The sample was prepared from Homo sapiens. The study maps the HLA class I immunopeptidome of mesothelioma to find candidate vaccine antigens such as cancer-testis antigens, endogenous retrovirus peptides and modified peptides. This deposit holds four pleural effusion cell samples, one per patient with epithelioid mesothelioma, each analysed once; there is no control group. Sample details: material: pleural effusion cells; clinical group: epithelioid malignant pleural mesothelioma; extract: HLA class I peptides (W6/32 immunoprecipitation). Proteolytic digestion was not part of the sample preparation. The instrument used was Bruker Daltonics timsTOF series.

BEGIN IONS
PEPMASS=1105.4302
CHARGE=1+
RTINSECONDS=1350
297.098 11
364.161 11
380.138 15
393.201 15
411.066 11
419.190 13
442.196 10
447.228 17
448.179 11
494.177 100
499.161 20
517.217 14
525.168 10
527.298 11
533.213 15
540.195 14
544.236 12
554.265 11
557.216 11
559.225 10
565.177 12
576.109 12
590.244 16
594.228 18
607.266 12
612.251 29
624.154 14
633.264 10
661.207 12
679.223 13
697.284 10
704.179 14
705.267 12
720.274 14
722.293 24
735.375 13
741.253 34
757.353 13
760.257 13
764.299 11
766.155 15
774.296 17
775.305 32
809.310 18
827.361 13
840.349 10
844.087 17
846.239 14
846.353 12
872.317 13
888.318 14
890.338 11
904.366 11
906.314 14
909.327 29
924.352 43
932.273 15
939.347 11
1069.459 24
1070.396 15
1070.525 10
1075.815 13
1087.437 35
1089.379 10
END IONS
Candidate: NTDYLDSDY - almost certain, 99%
Modifications: none
Elemental formula: C47H64N10O21
Theoretical neutral mass: 1104.4247 Da
Bond coverage: 7 of 8
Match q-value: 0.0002
Source protein: Endonuclease domain-containing 1 protein (ENDOD1, O94919)
Organism: Homo sapiens
Measured neutral mass: 1104.423 Da
Order not fixed by the main ion series: N1-T2
Peak identities:
- 297.098: y2
- 380.138: int(TDY)
- 494.177: b4
- 499.161: y4
- 590.244: b5-NH3
- 594.228: y5-H2O
- 607.266: b5
- 612.251: y5
- 705.267: b6-NH3
- 722.293: b6
- 775.305: y6
- 809.310: b7
- 872.317: y7-H2O
- 890.338: y7
- 906.314: b8-H2O
- 924.352: b8
- 1087.437: p-H2O